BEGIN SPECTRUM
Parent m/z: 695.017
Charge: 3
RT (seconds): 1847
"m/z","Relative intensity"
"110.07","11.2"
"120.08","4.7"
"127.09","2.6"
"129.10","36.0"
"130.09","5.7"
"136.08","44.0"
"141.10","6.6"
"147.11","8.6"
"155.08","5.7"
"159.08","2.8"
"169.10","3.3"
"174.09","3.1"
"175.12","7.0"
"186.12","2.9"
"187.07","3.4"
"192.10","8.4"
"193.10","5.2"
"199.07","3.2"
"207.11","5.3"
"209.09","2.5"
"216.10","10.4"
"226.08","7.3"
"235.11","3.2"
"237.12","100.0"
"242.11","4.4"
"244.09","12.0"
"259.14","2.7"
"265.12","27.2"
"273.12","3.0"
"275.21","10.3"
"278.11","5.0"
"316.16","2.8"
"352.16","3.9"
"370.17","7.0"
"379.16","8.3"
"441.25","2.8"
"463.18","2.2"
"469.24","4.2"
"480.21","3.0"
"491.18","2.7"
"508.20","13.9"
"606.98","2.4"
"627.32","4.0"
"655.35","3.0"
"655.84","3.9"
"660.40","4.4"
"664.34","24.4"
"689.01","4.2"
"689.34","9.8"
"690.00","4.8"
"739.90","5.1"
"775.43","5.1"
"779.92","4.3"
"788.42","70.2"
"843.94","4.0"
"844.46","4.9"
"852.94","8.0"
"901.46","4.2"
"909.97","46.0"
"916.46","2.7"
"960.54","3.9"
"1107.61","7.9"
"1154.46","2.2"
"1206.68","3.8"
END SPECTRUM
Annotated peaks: 120.08 (immonium F); 127.09 (internal PG-28); 129.10 (y_1-18); 130.09 (y_1-17); 136.08 (immonium Y); 147.11 (y_1); 155.08 (internal PG); 159.08 (internal DA-28); 187.07 (internal DA); 216.10 (internal SQ); 226.08 (internal NE-18); 237.12 (a_2); 242.11 (internal PGS); 244.09 (internal NE); 265.12 (b_2); 273.12 (internal GSQ); 275.21 (y_2); 278.11 (internal YN); 379.16 (b_3); 469.24 (internal PGSQV); 480.21 (a_4); 491.18 (b_4-17); 508.20 (b_4); 606.98 (y_16^3); 660.40 (y_6); 689.01 (precursor-18^3); 689.34 (precursor-17^3); 739.90 (y_13^2); 775.43 (y_7); 779.92 (y_14-17^2); 788.42 (y_14^2); 843.94 (y_15-18^2); 852.94 (y_15^2); 901.46 (y_16-17^2); 909.97 (y_16^2); 960.54 (y_8); 1107.61 (y_9); 1206.68 (y_10)
Proposed sequence: TYNEPGSQVFK(cam)DANSIKK [high, 90%]
Mods: carbamidomethylation on K11; Calculated mass: 2082.0382 Da; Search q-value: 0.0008; Organism: Homo sapiens; Order taken from the database: T1-Y2, G6-Q8, A13-I16

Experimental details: Species of origin: Homo sapiens. Experimental condition: strain: Expi293F; material: purified recombinant PBAF complex bound to acetylated nucleosome; treatment: DSS cross-linking with ADP-BeF3. The protease used was trypsin. Spectra from Q Exactive, fragmentation method HCD.